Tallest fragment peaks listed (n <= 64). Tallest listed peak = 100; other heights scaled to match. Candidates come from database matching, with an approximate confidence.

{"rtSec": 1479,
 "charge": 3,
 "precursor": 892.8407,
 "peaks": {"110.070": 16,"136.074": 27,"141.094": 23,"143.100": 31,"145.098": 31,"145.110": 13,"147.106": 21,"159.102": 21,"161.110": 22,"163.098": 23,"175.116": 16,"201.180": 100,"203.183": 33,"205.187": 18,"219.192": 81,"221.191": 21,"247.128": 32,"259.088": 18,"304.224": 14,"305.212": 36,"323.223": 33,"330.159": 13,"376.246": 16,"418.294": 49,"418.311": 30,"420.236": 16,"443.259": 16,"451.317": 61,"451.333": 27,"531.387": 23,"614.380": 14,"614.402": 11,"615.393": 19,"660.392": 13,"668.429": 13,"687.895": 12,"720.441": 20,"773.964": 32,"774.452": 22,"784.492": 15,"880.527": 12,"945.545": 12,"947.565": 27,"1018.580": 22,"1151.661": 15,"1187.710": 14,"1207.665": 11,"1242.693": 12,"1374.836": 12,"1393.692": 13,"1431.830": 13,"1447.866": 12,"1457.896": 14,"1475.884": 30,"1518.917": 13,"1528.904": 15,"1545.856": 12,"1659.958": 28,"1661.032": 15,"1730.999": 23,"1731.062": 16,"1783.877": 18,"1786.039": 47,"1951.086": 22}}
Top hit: (+304.21)-LRLFHETTATALAYGIYK(+304.21) - 0.80
What each peak is: H immonium = 110.070; Y immonium = 136.074; whole tag = 305.212; b1 = 418.294; y1 = 451.317; y2 = 614.380; y10(2+) = 687.895; y4 = 784.492; y6 = 1018.580; b11 = 1545.856

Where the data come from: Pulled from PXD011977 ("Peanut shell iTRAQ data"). The sample derives from Arachis hypogaea. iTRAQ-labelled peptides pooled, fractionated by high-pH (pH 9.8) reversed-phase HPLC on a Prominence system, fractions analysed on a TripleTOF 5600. Experimental condition: run type: fraction series; material: shell; extract: high-pH reversed-phase peptide fraction; itraq channels: mixed treatment conditions. The protease here was trypsin. Instrument | TripleTOF 5600.